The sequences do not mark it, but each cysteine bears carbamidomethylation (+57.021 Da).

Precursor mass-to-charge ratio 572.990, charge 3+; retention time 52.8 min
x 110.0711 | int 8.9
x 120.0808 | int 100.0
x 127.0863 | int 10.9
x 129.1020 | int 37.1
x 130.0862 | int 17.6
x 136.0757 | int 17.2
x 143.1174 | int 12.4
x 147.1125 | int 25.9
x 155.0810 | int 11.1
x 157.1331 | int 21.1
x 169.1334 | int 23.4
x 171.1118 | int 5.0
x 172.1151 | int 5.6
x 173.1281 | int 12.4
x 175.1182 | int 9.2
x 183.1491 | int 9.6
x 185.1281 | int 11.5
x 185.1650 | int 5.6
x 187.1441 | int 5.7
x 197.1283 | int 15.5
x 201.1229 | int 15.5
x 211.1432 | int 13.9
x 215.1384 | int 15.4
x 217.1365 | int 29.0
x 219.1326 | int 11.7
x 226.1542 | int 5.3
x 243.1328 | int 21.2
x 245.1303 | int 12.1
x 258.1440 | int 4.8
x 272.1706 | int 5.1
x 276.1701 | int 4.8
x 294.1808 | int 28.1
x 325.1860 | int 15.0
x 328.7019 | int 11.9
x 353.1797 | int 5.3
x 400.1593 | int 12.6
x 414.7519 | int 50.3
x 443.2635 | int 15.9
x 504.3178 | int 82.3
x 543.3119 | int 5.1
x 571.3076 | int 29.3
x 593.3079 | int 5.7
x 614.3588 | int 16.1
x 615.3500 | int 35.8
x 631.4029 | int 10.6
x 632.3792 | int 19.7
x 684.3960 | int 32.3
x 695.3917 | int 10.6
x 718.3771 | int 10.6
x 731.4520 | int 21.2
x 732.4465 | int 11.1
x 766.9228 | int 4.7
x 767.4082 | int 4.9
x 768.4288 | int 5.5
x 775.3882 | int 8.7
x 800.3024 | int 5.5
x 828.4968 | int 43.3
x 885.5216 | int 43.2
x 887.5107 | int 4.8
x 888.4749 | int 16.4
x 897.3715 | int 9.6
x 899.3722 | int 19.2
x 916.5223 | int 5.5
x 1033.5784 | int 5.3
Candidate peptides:
1. IAKEEIFGPVQPLFK selected as M+1, highly likely
PTMs: none
Cleavages seen: 9 of 14
Protein: Aldehyde dehydrogenase X, mitochondrial (ALDH1B1, P30837)
Species: Homo sapiens
Observed mass: 1715.948 Da (M+1 peak)
Order not shown by the fragments: I1-A2, K3-E5, P9-V10, P12-L13
Assigned peaks: imm. F = 120.0808; y4 = 504.3178; y7^2+ = 414.7519; y7 = 828.4968; y8 = 885.5216; y1-H2O = 129.1020; y5-NH3 = 615.3500; b6 = 684.3960; b5 = 571.3076; y2 = 294.1808; y1 = 147.1125; internal PV-CO = 169.1334; internal EI = 243.1328; a2 = 157.1331; y5 = 632.3792; y1-NH3 = 130.0862; b8 = 888.4749; y8^2+ = 443.2635; internal PV = 197.1283; internal EI-CO = 215.1384; internal PVQ = 325.1860; internal PL = 211.1432; b2 = 185.1281; internal GP = 155.0810; internal GP-CO = 127.0863; internal PL-CO = 183.1491; a5 = 543.3119; internal KE = 258.1440; y2-H2O = 276.1701

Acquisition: Origin (species): Homo sapiens. Cleavage enzyme: trypsin. Ion dissociation was performed by HCD.